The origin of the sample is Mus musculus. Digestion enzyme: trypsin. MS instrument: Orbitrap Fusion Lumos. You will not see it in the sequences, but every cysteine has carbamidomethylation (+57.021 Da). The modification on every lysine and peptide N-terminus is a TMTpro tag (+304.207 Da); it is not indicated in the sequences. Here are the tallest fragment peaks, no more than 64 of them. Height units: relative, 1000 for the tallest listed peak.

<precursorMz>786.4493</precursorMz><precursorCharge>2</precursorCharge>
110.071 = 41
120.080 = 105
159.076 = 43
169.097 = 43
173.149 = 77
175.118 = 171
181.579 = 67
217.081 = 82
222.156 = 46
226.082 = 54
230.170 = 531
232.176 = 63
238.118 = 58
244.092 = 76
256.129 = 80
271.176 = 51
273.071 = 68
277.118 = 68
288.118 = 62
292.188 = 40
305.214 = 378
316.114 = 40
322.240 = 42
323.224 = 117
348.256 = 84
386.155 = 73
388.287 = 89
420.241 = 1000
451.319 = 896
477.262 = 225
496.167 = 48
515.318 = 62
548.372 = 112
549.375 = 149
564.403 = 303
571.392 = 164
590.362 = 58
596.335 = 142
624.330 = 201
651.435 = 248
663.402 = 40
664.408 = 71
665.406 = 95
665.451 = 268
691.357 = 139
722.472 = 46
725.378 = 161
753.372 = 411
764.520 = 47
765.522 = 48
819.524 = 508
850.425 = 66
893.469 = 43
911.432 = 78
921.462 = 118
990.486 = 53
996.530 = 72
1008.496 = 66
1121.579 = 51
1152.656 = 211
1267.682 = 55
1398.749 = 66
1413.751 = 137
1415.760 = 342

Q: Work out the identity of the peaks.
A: 451.319 y1 +K | 564.403 y2 +L | 651.435 y3 +S | 722.472 y4 +A | 819.524 y5 +P | 1152.656 y8 +GFE | 420.241 b1 +N[Deamidated] | 477.262 b2 +G | 624.330 b3 +F | 753.372 b4 +E | 850.425 b5 +P | 921.462 b6 +A | 1008.496 b7 +S | 1121.579 b8 +L | 990.486 b7-H2O | 596.335 a3 | 725.378 a4 | 893.469 a6 | 159.076 internal AS | 169.097 internal PA | 238.118 internal PAS-H2O | 256.129 internal PAS | 277.118 internal FE | 120.080 imm F | 305.214 intact tag

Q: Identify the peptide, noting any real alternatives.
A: N[Deamidated]GFEPASLK (very high, 99%)